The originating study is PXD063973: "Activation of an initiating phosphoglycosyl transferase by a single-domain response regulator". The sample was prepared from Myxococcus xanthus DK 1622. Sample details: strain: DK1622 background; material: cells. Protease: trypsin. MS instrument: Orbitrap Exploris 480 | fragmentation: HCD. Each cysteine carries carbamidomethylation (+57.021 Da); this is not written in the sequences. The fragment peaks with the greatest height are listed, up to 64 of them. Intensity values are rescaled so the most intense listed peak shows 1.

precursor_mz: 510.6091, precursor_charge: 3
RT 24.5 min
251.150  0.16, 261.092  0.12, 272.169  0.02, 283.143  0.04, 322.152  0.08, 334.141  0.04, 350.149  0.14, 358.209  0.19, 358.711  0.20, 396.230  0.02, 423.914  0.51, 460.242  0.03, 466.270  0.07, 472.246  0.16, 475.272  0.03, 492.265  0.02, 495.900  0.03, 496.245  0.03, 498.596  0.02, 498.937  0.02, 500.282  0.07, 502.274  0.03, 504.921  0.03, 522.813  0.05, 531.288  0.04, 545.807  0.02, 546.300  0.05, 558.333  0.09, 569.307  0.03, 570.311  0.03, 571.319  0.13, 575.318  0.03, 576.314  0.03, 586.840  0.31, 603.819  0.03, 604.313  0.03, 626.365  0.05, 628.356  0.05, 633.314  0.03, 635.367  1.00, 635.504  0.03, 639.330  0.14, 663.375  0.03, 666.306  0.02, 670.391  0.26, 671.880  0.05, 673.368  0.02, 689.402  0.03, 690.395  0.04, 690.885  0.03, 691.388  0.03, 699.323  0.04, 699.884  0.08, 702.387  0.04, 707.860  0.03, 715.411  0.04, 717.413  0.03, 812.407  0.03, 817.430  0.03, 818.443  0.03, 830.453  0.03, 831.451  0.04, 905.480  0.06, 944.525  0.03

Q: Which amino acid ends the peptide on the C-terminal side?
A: Residue: arginine (R).

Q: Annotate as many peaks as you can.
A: 475.272: y4; 604.313: y5; 717.413: y6; 466.270: y8²⁺; 522.813: y9²⁺; 558.333: y10²⁺; 586.840: y11²⁺; 635.367: y12²⁺; 423.914: y12³⁺; 699.884: y13²⁺; 261.092: b2; 626.365: y12-H2O²⁺; 690.885: y13-H2O²⁺; 691.388: y13-NH3²⁺

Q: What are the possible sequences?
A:
#1 MEPGALTLIESGRR 99%